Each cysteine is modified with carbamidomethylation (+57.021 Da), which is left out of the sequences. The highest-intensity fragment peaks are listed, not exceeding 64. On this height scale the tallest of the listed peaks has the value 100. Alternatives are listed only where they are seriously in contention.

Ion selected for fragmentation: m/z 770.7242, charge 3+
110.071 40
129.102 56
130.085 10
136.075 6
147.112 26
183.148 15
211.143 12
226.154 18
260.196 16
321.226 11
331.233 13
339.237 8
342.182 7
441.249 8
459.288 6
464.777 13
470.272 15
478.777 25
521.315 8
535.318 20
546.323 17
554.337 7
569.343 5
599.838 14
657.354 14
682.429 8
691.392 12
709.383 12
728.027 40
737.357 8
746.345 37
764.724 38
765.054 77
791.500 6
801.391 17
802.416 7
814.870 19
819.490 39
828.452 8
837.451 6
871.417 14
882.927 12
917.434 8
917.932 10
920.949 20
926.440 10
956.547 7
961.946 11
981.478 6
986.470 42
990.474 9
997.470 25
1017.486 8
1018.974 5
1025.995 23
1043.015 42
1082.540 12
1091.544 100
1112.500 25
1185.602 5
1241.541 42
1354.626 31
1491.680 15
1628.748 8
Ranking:
#1 KPLMVIHHLEDCQYSQALK - 0.99
Monoisotopic mass: 2309.1660 Da
Explained intensity: 94%
Cleavages seen: 18 of 18
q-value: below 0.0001
Protein match: Anterior gradient protein 3 (AGR3, Q8TD06)
Protein positions: 60-78
Fragment matches:
110.071 40 imm H
129.102 56 y1-H2O
130.085 10 y1-NH3
136.075 6 imm Y
147.112 26 y1
183.148 15 internal PL-CO
211.143 12 internal PL
226.154 18 b2
260.196 16 y2
321.226 11 b3-H2O
331.233 13 y3
339.237 8 b3
342.182 7 internal PLM
441.249 8 internal PLMV
459.288 6 y4
464.777 13 unassigned
470.272 15 b4
478.777 25 b8++
521.315 8 unassigned
535.318 20 b9++
546.323 17 y5
554.337 7 internal PLMVI
569.343 5 b5
599.838 14 b10++
657.354 14 b11++
682.429 8 b6
691.392 12 internal PLMVIH
709.383 12 y6
728.027 40 y18+++
737.357 8 unassigned
746.345 37 y12++
764.724 38 prec-H2O+++
765.054 77 prec-NH3+++
791.500 6 unassigned
801.391 17 b13++
802.416 7 unassigned
814.870 19 y13++
819.490 39 b7
828.452 8 unassigned
837.451 6 y7
871.417 14 y14++
882.927 12 b14++
917.434 8 b15-H2O++
917.932 10 b15-NH3++
920.949 20 y15++
926.440 10 b15++
956.547 7 b8
961.946 11 unassigned
981.478 6 b16-H2O++
986.470 42 y16++
990.474 9 b16++
997.470 25 y8
1017.486 8 b17-NH3++
1018.974 5 unassigned
1025.995 23 b17++
1043.015 42 y17++
1082.540 12 b18++
1091.544 100 y18++
1112.500 25 y9
1185.602 5 unassigned
1241.541 42 y10
1354.626 31 y11
1491.680 15 y12
1628.748 8 y13

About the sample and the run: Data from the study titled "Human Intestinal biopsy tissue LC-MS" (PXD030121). Species sampled: Homo sapiens. Sample details: material: colon biopsy tissue; clinical group: severe ulcerative colitis; treatment: none (no infliximab history). Peptides were produced with trypsin as the protease. Fragmentation by HCD; spectra measured on Orbitrap Exploris 480.